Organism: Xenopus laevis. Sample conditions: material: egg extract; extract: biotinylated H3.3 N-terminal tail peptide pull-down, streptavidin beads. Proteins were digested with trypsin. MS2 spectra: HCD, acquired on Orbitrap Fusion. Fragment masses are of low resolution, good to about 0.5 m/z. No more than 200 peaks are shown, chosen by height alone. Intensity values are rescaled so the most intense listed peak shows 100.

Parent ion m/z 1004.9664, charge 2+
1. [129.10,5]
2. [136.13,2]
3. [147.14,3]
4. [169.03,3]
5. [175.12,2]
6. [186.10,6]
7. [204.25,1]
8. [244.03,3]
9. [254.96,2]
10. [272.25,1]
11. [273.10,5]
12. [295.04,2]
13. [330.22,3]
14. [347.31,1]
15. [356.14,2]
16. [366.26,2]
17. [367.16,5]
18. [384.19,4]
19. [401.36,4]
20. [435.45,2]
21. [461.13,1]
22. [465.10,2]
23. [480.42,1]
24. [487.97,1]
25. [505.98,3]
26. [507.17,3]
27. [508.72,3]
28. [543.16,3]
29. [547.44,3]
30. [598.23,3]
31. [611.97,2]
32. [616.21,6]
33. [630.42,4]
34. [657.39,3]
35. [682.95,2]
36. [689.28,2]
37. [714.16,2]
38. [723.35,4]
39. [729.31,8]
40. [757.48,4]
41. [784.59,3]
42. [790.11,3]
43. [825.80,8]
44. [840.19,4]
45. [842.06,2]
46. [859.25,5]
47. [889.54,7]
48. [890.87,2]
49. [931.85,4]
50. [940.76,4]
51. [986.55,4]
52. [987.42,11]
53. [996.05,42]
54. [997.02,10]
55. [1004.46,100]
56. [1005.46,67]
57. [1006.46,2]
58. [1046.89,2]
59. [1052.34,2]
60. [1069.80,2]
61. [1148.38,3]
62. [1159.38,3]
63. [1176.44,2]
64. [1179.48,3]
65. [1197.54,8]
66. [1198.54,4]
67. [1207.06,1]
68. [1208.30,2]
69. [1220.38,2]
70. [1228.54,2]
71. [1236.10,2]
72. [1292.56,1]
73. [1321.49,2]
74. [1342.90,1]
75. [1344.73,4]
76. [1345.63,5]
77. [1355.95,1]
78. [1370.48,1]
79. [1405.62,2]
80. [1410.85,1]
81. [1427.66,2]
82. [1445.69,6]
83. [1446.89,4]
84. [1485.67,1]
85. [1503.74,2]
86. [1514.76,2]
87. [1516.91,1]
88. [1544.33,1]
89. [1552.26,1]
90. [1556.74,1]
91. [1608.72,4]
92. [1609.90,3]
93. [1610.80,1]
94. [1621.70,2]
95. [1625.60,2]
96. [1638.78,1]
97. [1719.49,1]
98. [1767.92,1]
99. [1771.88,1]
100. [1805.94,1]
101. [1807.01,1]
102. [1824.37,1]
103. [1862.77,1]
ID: QGSQYTFSSIEREEYGK
Probability correct: 99%
Mods: none | Formula: C87H129N23O32 | Calculated monoisotopic mass: 2007.9174 Da | Mass error: +0.4 ppm | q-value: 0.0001
Fragment annotation: 129.10 (y1-H2O+) | 136.13 (immonium Y) | 147.14 (y1+) | 169.03 (b2-NH3+) | 186.10 (b2+) | 204.25 (y2+) | 273.10 (b3+) | 367.16 (y3+) | 384.19 (b4-NH3+) | 401.36 (b4+) | 723.35 (y12++) | 757.48 (b13++) | 940.76 (y16++) | 986.55 (b9+) | 996.05 (p-H2O++) | 1179.48 (y10-H2O+) | 1197.54 (y10+) | 1198.54 (y10+ M+1) | 1228.54 (b11+) | 1344.73 (y11+) | 1427.66 (y12-H2O+) | 1445.69 (y12+) | 1485.67 (a13+) | 1608.72 (y13+) | 1609.90 (y13+ M+1) | 1625.60 (b14-NH3+)